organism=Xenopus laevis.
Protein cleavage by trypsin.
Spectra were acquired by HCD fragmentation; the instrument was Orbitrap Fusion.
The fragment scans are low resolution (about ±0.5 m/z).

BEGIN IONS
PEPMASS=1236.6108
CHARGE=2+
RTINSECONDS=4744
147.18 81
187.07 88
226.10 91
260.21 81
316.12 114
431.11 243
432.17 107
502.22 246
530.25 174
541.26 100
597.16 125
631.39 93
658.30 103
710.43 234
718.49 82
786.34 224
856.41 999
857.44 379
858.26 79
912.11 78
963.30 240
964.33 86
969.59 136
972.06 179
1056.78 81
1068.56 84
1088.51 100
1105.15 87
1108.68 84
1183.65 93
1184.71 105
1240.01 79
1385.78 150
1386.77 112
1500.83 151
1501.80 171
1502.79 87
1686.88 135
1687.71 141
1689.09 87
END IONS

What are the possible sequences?
SDLDVQQWDSDDVIPKEELLK
Est. probability: 0.99

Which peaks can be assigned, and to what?
147.18 y1, 260.21 y2, 316.12 b3, 431.11 b4, 502.22 y4 or a5, 530.25 b5, 631.39 y5, 658.30 b6, 786.34 b7, 856.41 y7, 857.44 y7 iso1, 969.59 y8, 972.06 y16 2+, 1068.56 y9, 1183.65 y10, 1385.78 y12, 1386.77 y12 iso1, 1500.83 y13, 1501.80 y13 iso1, 1686.88 y14, 1687.71 y14 iso1

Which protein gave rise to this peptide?
Glyoxylate reductase/hydroxypyruvate reductase (LOC398508, Q6NTT1), residues 42 to 62 (shared; other genes: 2).

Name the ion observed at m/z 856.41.
m/z 856.41 is due to y7, that is, the last 7 residues (PKEELLK), charge 1+.

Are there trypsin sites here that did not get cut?
The peptide has 1, after K16.

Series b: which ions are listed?
b3, b4, b5, b6 and b7.